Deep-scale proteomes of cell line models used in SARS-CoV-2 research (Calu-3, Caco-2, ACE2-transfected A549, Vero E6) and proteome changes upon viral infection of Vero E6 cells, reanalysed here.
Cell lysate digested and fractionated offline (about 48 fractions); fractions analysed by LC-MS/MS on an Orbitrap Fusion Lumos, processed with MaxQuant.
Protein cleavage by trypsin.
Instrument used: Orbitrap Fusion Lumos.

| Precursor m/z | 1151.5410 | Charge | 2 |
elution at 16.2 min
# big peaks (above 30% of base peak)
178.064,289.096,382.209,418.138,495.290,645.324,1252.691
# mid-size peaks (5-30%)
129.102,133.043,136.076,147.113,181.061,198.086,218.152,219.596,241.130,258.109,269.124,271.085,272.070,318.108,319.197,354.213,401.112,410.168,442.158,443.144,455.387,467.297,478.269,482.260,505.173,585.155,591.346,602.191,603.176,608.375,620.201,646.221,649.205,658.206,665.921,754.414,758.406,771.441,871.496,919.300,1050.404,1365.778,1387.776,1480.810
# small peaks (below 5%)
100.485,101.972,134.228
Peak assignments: 129.102 -> y1-H2O; 133.043 -> a1; 136.076 -> Y immonium; 147.113 -> y1; 218.152 -> y2; 258.109 -> internal-QE; 269.124 -> internal-PGN; 271.085 -> b2-H2O; 272.070 -> b2-NH3; 289.096 -> b2; 319.197 -> y3; 382.209 -> internal-LPGN; 401.112 -> b3-NH3; 418.138 -> b3; 482.260 -> y4; 495.290 -> internal-PGNIL; 505.173 -> b4; 602.191 -> b5-H2O; 603.176 -> b5-NH3; 608.375 -> internal-PGNILL; 620.201 -> b5; 645.324 -> y5; 758.406 -> y6; 871.496 -> y7; 919.300 -> b8-H2O; 1252.691 -> y11; 1365.778 -> y12; 1480.810 -> y13
Proposed peptide: C[+57.0215]QESDMADLPGNILLYYTAK (high, 99%)
PTMs: carbamidomethylation on C1
Formula: C100H156N24O34S2
Monoisotopic mass: 2301.0657 Da
Mass error: +0.7 ppm
Neutral mass: 2301.067 Da